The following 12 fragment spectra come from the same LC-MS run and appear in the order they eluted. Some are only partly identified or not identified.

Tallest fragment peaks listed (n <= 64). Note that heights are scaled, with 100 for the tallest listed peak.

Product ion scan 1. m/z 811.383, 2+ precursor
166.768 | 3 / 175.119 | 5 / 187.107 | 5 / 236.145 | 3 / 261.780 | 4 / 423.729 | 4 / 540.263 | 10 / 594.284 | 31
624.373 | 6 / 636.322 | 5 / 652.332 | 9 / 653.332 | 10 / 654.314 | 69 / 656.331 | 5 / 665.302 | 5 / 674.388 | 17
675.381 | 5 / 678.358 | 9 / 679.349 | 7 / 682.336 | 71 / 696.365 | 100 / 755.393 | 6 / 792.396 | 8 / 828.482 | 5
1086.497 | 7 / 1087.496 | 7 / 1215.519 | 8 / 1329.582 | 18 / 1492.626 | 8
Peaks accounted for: y1+ +R (175.12); y5+ (656.33); y6+ +V (755.39); y9+ +SED (1086.50); y10+ +E (1215.52); y11+ +N (1329.58); y11++ (665.30); y12+ +Y (1492.63); y9+ iso1 (1087.50)
Candidate: KYNESEDVC(cam)HAIR selected as M+1
Assignment confidence: 90%
Intensity explained: 15%
Taxon: Bdellovibrio bacteriovorus

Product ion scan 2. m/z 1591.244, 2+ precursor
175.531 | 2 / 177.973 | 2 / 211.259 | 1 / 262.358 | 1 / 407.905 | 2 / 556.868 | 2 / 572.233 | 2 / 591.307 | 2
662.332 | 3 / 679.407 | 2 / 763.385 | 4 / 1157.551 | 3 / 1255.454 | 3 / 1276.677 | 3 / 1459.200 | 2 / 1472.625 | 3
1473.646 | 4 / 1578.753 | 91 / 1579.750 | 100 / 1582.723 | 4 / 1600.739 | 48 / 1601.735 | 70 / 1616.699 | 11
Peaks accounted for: nothing assigned
Candidate: none found

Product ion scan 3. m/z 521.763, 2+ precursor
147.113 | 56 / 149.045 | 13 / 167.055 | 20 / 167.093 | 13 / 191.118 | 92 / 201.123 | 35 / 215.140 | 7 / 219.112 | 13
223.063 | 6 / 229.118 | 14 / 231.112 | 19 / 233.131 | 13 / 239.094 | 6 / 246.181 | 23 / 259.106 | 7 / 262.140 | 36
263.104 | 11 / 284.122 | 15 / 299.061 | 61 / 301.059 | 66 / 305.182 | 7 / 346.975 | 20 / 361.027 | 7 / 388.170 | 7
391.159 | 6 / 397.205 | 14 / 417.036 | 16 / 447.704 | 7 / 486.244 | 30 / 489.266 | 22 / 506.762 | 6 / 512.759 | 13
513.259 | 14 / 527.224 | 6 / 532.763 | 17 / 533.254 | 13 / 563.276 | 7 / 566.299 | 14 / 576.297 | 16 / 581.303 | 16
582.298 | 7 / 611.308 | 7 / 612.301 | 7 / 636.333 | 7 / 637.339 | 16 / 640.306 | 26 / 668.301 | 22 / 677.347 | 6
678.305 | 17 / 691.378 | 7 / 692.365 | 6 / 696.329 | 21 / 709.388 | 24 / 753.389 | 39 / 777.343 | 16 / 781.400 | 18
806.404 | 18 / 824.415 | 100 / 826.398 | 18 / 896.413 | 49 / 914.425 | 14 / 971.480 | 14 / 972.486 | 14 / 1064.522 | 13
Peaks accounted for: y1+ +K (147.11); y2+ +D (262.14); y7+ (824.42); y8+ +F (971.48); y8++ (486.24); b2+ +AF (219.11); b6+ (668.30); b8+ +ID (896.41); y7-H2O+ (806.40); a2+ (191.12); a6+ (640.31); precursor-H2O++ (512.76); precursor-H2O++ iso1 (513.26); y8+ iso1 (972.49)
Candidate: AFDQAIIDK, carrying a sodium ion in place of a proton (+21.982 Da) at an undetermined site
Assignment confidence: 90%
Taxon: Bdellovibrio bacteriovorus

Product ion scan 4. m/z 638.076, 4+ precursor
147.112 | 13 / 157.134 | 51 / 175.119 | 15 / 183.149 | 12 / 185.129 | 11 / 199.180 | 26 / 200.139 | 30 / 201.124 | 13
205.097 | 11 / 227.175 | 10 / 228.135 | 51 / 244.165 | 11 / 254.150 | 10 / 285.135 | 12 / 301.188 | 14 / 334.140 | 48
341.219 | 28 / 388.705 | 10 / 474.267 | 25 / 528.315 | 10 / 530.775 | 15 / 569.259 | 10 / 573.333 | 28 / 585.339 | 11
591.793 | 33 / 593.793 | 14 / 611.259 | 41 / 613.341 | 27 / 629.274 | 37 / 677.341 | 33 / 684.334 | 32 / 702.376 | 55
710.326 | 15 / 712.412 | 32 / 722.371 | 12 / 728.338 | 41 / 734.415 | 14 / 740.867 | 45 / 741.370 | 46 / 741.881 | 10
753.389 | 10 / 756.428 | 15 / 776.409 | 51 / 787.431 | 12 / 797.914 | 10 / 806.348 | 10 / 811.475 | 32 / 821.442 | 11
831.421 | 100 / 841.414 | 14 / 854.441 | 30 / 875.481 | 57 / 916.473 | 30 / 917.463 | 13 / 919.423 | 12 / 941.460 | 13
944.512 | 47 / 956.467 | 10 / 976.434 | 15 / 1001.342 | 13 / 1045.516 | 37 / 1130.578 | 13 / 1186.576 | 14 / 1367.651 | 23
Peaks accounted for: y1+ +K (147.11); y2+ +P (244.17); y3+ +G (301.19); y8+ (787.43); y9+ +E (916.47); y10+ +E (1045.52); y11++ +H (591.79); y13+ +GQ (1367.65); y13++ (684.33); y14++ +I (740.87); y16++ +NI (854.44); b2+ +HF (285.14); b5+ +DQT (629.27); b6+ +V (728.34); b7+ +I (841.41); b5-H2O+ (611.26); b6-H2O+ (710.33); int INI (341.22); y14++ iso1 (741.37)
Candidate: HFDQTVINIIGQHEETINGTGPK selected as M+1
Assignment confidence: 99%
Intensity explained: 33%
Taxon: Bdellovibrio bacteriovorus

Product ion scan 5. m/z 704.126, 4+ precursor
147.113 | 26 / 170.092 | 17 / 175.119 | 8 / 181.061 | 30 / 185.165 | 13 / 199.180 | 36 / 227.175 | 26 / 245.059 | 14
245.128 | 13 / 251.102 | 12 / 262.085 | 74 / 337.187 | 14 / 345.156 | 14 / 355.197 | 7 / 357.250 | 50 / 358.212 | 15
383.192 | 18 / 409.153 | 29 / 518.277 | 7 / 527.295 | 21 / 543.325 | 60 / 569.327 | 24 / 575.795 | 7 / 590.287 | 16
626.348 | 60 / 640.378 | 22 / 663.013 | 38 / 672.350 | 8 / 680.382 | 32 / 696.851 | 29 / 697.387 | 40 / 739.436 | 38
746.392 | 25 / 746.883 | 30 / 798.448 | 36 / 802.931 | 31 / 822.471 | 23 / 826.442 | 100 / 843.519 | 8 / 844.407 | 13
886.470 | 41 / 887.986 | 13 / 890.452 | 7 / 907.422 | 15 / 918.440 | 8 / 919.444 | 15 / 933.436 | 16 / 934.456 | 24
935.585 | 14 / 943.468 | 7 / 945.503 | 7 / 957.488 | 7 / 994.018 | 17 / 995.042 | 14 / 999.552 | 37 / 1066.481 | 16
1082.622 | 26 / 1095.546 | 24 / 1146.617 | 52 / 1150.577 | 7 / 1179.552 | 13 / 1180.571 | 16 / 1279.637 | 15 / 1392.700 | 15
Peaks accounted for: y1+ +R (175.12); y5+ (543.33); y6+ +H (680.38); y9++ +FAH (518.28); y10+ +D (1150.58); y10++ (575.80); y11+ +E (1279.64); y12+ +I (1392.70); y12++ (696.85); y13++ +V (746.39); y14++ +L (802.93); y16++ +GI (887.99); y17++ +N(deam) (945.50); y18++ +P (994.02); y18+++ (663.01); b4+ (527.30); b5+ +L (640.38); b6+ +G (697.39); b7+ +E (826.44); b10+ +PN(deam)G (1095.55); a7+ (798.45); int PN(deam)GI (383.19)
Candidate: RQEILGEPN(deam)GILVIEDFAHHPTAVR selected as M+1
Assignment confidence: 90%
Intensity explained: 38%

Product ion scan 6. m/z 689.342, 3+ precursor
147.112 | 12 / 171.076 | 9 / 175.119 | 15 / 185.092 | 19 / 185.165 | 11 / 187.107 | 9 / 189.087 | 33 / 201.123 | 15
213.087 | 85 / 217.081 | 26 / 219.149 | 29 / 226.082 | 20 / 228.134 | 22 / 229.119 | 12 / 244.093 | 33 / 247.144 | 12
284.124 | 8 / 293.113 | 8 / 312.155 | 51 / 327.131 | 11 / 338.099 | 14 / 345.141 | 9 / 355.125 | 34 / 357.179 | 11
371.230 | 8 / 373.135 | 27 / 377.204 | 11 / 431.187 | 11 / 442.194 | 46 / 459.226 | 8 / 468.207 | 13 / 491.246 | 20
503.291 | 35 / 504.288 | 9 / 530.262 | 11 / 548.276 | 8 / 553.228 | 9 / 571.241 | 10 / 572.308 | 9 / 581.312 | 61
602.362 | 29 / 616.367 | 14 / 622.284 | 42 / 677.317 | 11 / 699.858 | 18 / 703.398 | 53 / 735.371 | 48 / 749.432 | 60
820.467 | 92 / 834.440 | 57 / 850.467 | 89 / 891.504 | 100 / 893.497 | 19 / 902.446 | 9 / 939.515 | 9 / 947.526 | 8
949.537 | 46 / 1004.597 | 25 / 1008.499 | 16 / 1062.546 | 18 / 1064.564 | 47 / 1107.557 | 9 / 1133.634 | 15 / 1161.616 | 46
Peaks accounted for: y1+ +K (147.11); y3+ +TE (377.20); y4+ +N (491.25); y5+ +M (622.28); y6+ +I (735.37); y7+ +V (834.44); y8+ +I (947.53); y9+ +D (1062.55); b2+ +VF (247.14); b5+ +DSV (548.28); b6+ +E (677.32); b4-H2O+ (431.19); b5-H2O+ (530.26); a2+ (219.15)
Candidate: VFDSVEPTQDIVIMNTEK selected as M+1
Assignment confidence: 95%
Intensity explained: 18%
Taxon: Bdellovibrio bacteriovorus

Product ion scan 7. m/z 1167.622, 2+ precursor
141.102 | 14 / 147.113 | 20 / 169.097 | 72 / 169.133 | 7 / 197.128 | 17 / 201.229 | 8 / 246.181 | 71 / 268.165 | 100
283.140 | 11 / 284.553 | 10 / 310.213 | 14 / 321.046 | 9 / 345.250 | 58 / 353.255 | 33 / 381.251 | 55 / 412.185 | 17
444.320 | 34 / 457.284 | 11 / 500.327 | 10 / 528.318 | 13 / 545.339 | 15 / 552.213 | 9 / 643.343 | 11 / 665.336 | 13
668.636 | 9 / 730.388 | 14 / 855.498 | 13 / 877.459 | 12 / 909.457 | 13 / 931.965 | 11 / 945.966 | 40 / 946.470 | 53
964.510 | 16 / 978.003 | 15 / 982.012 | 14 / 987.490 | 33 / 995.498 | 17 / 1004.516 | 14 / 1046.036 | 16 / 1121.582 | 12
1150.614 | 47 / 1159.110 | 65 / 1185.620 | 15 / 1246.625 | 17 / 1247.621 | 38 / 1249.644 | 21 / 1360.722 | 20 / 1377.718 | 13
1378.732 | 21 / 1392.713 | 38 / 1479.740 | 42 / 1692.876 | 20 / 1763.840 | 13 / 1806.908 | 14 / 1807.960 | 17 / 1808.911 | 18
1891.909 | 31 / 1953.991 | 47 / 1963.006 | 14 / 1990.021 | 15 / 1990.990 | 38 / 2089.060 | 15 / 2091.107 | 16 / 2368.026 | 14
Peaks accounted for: nothing assigned
Candidate: no reliable match

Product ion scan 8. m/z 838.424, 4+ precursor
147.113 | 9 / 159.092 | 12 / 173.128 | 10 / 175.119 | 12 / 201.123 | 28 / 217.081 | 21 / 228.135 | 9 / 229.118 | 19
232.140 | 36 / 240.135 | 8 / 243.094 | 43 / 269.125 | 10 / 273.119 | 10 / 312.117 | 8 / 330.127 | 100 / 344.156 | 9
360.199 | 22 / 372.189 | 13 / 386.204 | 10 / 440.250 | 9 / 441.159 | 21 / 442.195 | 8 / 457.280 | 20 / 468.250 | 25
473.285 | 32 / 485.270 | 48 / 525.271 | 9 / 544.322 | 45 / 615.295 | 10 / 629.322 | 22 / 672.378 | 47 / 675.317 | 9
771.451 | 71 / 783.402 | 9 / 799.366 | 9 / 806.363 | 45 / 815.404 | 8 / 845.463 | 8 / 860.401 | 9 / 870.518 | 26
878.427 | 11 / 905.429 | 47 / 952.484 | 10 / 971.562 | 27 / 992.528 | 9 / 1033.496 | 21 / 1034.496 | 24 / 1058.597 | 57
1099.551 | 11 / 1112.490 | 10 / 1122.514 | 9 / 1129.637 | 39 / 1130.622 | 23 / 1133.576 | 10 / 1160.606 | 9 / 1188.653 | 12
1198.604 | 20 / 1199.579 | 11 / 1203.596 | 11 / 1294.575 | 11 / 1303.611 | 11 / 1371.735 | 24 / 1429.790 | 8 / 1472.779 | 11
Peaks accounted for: y1+ +R (175.12); y2+ +G (232.14); y3+ +Q (360.20); y4+ +L (473.29); y5+ +A (544.32); y6+ +Q (672.38); y7+ +V (771.45); y8+ +V (870.52); y9+ +T (971.56); y10+ +S (1058.60); y11+ +A (1129.64); y14+ +GGQ (1371.74); y15+ +T (1472.78); b2+ +VT (201.12); b4+ +GN (372.19); b5+ +I (485.27); b11+ (952.48); b12+ +F (1099.55); b3-H2O+ (240.14); b5-NH3+ (468.25); b10-NH3+ (878.43); a2+ (173.13); a5+ (457.28); int NI (228.14); int PGN (269.13); int TGN (273.12); int TGGQ (344.16); int TGNI (386.20)
Candidate: VTGNIPGNAAGFYGSLSGDVTGGQASTVVQALQGR selected as M+1
Assignment confidence: 98%
Intensity explained: 52%
Taxon: Bdellovibrio bacteriovorus

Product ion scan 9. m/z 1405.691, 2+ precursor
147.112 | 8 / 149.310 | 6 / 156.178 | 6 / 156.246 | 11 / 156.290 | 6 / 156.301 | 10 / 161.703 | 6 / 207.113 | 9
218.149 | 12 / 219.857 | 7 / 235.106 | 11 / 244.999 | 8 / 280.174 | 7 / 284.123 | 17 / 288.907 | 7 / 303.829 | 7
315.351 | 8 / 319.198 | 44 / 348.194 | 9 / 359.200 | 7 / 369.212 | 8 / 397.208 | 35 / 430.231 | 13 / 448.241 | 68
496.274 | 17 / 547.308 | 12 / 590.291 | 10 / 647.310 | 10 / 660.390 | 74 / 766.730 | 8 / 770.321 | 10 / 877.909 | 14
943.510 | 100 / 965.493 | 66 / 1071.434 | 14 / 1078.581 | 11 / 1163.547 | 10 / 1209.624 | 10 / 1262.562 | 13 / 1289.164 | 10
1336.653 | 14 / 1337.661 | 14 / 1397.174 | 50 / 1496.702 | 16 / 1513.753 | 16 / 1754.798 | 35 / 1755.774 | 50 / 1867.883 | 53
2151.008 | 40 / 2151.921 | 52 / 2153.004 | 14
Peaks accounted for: y1+ +K (147.11); y2+ +A (218.15); y3+ +T (319.20); y4+ +E (448.24); y5+ +V (547.31); y6+ +L (660.39); y9+ +PAD (943.51); b2+ +AY (235.11); b3+ +I (348.19); b5+ +NQ (590.29); b6+ +G (647.31); b10+ (1071.43); b14+ (1496.70); b16+ +EE (1754.80); b17+ +I (1867.88); b20+ +PAD (2151.01); y4-H2O+ (430.23); a2+ (207.11); precursor-NH3++ (1397.17); int PAD (284.12); int IPAD (397.21); int PADLV (496.27)
Candidate: AYINQGESGENVLVEEIPADLVETAK and a sodium ion in place of a proton (+21.982 Da), position not fixed by the fragments
Assignment confidence: 90%
Taxon: Bdellovibrio bacteriovorus

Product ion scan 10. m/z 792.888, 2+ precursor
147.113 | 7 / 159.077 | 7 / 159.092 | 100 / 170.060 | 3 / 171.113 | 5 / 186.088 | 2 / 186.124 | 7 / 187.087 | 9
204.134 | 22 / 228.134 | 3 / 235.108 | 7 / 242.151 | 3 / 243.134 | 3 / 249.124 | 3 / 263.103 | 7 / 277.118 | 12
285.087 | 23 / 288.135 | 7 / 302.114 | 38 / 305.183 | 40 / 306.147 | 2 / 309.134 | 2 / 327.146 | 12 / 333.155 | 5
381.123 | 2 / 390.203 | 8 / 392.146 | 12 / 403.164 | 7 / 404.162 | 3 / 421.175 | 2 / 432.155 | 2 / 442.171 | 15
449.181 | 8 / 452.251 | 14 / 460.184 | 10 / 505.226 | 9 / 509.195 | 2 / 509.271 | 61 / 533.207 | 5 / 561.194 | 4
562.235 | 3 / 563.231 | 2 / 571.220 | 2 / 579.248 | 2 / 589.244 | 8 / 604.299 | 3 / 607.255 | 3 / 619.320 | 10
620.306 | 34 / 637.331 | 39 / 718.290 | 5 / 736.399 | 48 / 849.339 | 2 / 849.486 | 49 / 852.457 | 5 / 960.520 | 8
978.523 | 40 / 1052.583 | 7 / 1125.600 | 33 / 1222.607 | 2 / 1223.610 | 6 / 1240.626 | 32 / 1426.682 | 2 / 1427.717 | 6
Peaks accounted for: y1+ +K (147.11); y2+ +G (204.13); y3+ +T (305.18); y4+ +F (452.25); y5+ +G (509.27); y6+ +Q (637.33); y7+ +V (736.40); y8+ +L (849.49); y9+ +E (978.52); y10+ +F (1125.60); y11+ +D (1240.63); y12+ +W (1426.68); b2+ +GT (159.08); b4+ +WD (460.18); b5+ +F (607.26); y2-H2O+ (186.12); y6-H2O+ (619.32); y6-NH3+ (620.31); y9-H2O+ (960.52); y11-H2O+ (1222.61); y11-NH3+ (1223.61); b3-H2O+ (327.15); b4-H2O+ (442.17); b5-H2O+ (589.24); b6-H2O+ (718.29); int QG (186.09); int VQ (228.13); int DF-CO (235.11); int EL (243.13); int FT (249.12); int DF (263.10); int FE (277.12); int TW (288.14); int WD (302.11); int GFT (306.15); int QGF (333.16); int FEL (390.20); int DFE (392.15); int TWD (403.16); int WDF (449.18); int DFEL (505.23); imm(W) (159.09)
Candidate: GTWDFELVQGFTGK
Assignment confidence: 99%
Intensity explained: 88%
Specificity: one end was not made by the enzyme

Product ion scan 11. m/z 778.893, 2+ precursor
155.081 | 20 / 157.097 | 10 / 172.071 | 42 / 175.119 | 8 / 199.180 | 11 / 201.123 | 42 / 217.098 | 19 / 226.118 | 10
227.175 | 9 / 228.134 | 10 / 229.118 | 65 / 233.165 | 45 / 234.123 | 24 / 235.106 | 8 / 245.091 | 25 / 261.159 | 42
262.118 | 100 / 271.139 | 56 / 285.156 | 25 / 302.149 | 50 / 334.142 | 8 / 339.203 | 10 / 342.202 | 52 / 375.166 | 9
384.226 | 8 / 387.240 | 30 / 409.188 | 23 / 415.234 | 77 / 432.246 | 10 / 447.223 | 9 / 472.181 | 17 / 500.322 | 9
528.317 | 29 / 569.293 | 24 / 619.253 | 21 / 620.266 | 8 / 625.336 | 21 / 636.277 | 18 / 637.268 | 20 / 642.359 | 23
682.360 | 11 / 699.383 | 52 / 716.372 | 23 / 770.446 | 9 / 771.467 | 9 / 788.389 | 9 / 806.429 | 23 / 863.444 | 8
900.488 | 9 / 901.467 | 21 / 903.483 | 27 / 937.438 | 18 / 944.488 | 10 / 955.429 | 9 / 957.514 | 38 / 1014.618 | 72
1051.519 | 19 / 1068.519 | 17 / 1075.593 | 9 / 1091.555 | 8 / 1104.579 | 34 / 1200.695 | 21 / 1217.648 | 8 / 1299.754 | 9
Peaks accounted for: y8+ (806.43); y9+ +P (903.48); b2+ +FN (262.12); b3+ +F (409.19); b9+ (955.43); b10+ +L (1068.52); b2-NH3+ (245.09); b6-H2O+ (636.28); b6-NH3+ (637.27); b9-H2O+ (937.44); a2+ (234.12); int NGV (271.14); int ING (285.16); int PGF (302.15); int INGV (384.23); int PGFL (415.23); int PGFLI (528.32); int PGFLIN (642.36)
Candidate: FNFSGTPGFLINGVS
Assignment confidence: 85%
Runners-up: none of these, 15%
Intensity explained: 38%
Specificity: one end was not made by the enzyme

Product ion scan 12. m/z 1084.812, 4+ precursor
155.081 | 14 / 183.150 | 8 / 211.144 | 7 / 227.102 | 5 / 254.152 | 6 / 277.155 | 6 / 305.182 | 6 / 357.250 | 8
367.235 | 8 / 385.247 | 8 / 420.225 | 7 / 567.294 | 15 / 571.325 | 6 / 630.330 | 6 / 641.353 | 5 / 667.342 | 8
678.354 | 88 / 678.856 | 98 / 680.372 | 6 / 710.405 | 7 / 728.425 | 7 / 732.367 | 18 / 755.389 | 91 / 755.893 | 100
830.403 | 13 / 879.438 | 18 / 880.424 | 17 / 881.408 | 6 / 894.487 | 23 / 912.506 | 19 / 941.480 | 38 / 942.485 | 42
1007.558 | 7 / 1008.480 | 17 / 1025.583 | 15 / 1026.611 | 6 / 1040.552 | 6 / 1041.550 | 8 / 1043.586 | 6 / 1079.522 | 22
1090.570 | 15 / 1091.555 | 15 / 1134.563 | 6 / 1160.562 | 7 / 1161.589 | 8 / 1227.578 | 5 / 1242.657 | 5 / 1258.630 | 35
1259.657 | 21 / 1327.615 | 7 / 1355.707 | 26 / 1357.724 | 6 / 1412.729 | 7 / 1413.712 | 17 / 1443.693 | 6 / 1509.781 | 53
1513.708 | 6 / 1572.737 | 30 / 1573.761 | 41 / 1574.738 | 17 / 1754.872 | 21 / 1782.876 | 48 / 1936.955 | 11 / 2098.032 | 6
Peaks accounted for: y3+ +TGK (305.18); y6+ +YQA (667.34); y7+ +Y (830.40); y9+ +FL (1090.57); y10+ +A (1161.59); y11+ +P (1258.63); y12+ +P (1355.71); y12++ (678.35); y13+ +G (1412.73); y14+ +P (1509.78); y14++ (755.39); b4+ (385.25); b7+ +LTE (728.43); b10+ +TTL (1043.59); b3-H2O+ (254.15); b4-H2O+ (367.24); b7-H2O+ (710.41); b9-H2O+ (912.51); b10-H2O+ (1025.58); a4+ (357.25); int PGPPA (420.23); int PGPPAF (567.29); y12++ iso1 (678.86); y14++ iso1 (755.89)
Candidate: ALSLLTETTLPEWYDLERPASVEPLPGPPAFLYYQATGK selected as M+2
Assignment confidence: 90%
Intensity explained: 53%
Taxon: Bdellovibrio bacteriovorus

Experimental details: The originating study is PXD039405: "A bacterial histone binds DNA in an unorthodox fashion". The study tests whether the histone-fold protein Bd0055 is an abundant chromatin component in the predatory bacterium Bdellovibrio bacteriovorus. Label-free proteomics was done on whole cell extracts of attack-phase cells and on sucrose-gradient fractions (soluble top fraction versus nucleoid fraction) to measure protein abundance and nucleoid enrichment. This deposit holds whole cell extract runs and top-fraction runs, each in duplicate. Conditions of this sample: organism: Bdellovibrio bacteriovorus; material: cells; extract: whole cell extract; method: Q Exactive, HCD, 120 min gradient. Proteins were proteolysed with trypsin. The peptide ions were fragmented by HCD.